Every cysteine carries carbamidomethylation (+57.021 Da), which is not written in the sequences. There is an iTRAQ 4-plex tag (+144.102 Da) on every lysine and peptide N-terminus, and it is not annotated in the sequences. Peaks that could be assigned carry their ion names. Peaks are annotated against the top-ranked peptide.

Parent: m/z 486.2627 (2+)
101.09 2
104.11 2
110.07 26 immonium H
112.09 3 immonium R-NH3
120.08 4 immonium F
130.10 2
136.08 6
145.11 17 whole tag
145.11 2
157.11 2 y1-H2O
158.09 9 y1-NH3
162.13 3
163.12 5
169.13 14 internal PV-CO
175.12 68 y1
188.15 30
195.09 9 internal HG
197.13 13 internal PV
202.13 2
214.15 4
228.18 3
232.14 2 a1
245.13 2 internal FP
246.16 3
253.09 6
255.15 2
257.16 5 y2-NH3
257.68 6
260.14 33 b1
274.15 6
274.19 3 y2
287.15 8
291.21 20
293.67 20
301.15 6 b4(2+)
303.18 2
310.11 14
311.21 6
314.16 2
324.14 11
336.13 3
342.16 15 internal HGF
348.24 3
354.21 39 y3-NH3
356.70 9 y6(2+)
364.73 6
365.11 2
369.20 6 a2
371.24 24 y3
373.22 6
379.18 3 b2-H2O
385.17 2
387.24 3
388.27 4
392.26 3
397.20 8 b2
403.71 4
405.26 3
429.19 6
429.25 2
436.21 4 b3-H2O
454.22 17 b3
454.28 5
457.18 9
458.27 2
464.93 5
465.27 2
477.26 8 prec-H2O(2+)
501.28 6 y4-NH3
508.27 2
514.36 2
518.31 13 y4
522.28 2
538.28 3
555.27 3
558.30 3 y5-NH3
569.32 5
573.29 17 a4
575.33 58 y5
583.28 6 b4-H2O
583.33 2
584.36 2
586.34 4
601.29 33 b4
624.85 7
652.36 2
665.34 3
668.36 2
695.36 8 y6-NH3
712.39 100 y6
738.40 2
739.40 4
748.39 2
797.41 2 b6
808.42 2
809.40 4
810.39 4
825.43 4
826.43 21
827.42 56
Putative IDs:
  DHGFPVR	very high
Formula: C41[13C]3H66N13[15N]O11
Explained intensity: 61%
Protein: Sulfite oxidase, mitochondrial (Suox, Q8R086)
Organism: Mus musculus
Stretches of unproven order: none

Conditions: Sampled organism(s): Mus musculus. Protease: trypsin. Source instrument: Q Exactive.